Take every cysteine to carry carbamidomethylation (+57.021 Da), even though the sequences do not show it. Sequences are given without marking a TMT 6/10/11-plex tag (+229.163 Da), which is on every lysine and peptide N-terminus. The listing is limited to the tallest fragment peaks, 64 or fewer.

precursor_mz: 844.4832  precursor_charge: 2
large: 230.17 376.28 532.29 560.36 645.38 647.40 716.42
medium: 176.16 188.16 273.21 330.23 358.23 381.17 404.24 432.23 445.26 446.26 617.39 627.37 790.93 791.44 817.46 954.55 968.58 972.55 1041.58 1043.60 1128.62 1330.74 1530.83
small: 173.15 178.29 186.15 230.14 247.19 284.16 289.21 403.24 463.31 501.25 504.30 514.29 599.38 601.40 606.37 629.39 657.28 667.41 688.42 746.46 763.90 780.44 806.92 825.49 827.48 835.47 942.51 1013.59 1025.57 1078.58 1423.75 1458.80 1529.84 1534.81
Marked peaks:
y(1) 376.28
y(2) 463.31
y(3) 560.36
y(4) 647.40
y(5) 746.46
y(7) 972.55
y(8) 1043.60
y(11) 1330.74
b(1) 358.23
b(2) 445.26
b(3) 532.29
b(4) 645.38
b(5) 716.42
b(7) 942.51
b(8) 1041.58
b(9) 1128.62
y(7)-H2O 954.55
b(3)-H2O 514.29
b(4)-H2O 627.37
a(1) 330.23
a(3) 504.30
a(4) 617.39
a(5) 688.42
internal PVS 284.16
cleaved tag 230.17
Possible identities:
- QSSLAEPVSPSK (98%)
Modifications: only the fixed ones
Calculated mass: 1686.9558 Da
Mass error: -2.3 ppm
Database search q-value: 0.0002
Precursor neutral mass: 1686.952 Da
Order not fixed by the main ion series: E6-P7

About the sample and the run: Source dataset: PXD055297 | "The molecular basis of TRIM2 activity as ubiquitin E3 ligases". Species in the dataset: Homo sapiens and Mus musculus. Sample conditions: method: TMT isobaric labelling, high pH reversed-phase fractionation, nanoLC-MS/MS DDA; fraction: fraction 10. The protein sample was treated with trypsin for digestion. The data were collected using HCD fragmentation.